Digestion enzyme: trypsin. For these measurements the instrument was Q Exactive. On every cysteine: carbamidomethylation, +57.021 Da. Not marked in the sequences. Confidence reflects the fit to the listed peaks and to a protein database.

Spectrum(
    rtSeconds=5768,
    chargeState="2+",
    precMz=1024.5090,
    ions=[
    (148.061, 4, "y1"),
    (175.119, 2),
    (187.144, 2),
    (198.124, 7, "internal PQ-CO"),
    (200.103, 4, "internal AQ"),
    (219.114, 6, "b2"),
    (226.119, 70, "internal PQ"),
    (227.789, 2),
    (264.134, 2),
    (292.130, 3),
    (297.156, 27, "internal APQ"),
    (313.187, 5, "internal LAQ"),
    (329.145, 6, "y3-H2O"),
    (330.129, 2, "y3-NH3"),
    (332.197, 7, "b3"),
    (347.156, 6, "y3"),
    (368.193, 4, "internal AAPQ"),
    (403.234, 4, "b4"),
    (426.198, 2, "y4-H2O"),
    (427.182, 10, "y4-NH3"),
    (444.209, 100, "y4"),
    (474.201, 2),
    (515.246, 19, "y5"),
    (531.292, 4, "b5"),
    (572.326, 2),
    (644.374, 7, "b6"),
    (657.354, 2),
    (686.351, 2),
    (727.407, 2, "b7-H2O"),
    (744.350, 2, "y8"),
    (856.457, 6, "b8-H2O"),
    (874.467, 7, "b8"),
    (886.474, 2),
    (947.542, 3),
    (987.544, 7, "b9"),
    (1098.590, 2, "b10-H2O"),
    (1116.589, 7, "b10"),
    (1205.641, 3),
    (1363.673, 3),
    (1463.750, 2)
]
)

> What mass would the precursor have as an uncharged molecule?
The m/z less the proton mass (1.00728), all multiplied by 2, is 2047.003 Da.

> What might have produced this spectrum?
AFLAQLTELESTASAAPQAE
Assignment confidence: 0.99

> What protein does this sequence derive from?
Retron Mx162 reverse transcriptase (P23072), residues 466 to 485 (other genes whose proteins hold it: 1).